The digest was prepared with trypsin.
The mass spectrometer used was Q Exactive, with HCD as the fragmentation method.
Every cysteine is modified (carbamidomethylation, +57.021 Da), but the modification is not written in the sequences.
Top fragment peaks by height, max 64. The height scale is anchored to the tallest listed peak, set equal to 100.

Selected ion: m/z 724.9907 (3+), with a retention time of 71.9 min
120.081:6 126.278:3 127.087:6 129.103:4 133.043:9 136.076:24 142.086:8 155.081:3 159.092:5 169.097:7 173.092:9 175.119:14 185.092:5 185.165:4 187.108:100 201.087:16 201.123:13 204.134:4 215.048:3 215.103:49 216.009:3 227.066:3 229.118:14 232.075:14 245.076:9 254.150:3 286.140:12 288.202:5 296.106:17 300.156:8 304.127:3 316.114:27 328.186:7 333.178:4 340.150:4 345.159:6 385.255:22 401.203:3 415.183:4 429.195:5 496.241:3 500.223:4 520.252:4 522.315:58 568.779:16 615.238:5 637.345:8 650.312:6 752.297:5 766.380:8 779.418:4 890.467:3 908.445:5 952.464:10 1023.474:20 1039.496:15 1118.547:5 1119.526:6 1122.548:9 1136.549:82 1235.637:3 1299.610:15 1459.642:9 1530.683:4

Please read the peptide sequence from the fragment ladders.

The precursor has m/z 724.9907 and charge 3+, which gives a neutral mass of 2171.950 Da.

Reading from the C-terminal end, the y series starts at water plus a proton (19.018):
y1 175.119: +156.101 = R
y2 288.202: +113.083 = L/I
y3 385.255: +97.053 = P
y4 522.315: +137.060 = H
y5 637.345: +115.030 = D
y6 766.380: +129.035 = E
y7 952.464: +186.084 = W
y8 1039.496: +87.032 = S
y9 1136.549: +97.053 = P
y10 1299.610: +163.061 = Y
y11 1459.642: +160.032 = C(+57.02)
y12 1530.683: +71.041 = A
Last y ion to MH+: 642.27 = a gap that this step does not resolve

Starting from a proton (1.007), the b series reads from the N-terminus:
b2 215.103: +214.096 = a gap (could be D + V, in either order)
b3 286.140: +71.037 = A
b4 415.183: +129.043 = E

From b 415.183, y 1530.683 and the neutral mass: 228.10 = a gap (could be D + L/I, or E + V, or M + P, or N + N, in either order)

From these steps alone: <214.096>AE<228.10>ACYPSWEDHPLR. Each L may be isoleucine.

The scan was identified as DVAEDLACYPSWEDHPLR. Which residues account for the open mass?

DV accounts for the 214.096 gap (calc. 214.095).
DL accounts for the 228.10 gap (calc. 228.111).
Total: 2171.958 Da calculated, 2171.950 Da from the precursor.

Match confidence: 0.99
Peak labels: 133.043 is immonium C(cam); 136.076 is immonium Y; 159.092 is immonium W; 173.092 is internal AE-CO; 175.119 is y1; 185.092 is internal PS; 187.108 is a2; 201.087 is internal AE; 201.123 is internal DL-CO; 215.103 is b2; 227.066 is internal ED-H2O; 229.118 is internal DL; 232.075 is internal AC; 245.076 is internal ED; 286.140 is b3; 288.202 is y2; 300.156 is internal VAE; 316.114 is internal AED; 345.159 is internal LAC; 385.255 is y3; 415.183 is b4; 429.195 is internal AEDL; 520.252 is y8^2; 522.315 is y4; 568.779 is y9^2; 615.238 is internal PSWED; 637.345 is y5; 650.312 is y10^2; 752.297 is internal PSWEDH; 766.380 is y6; 952.464 is y7; 1039.496 is y8; 1118.547 is y9-H2O; 1119.526 is y9-NH3; 1136.549 is y9; 1299.610 is y10; 1459.642 is y11; 1530.683 is y12
Probably co-isolated: VDLVDENFTELR (2+), giving 328.186 is b3; 908.445 is y7; 1023.474 is y8; 1122.548 is y9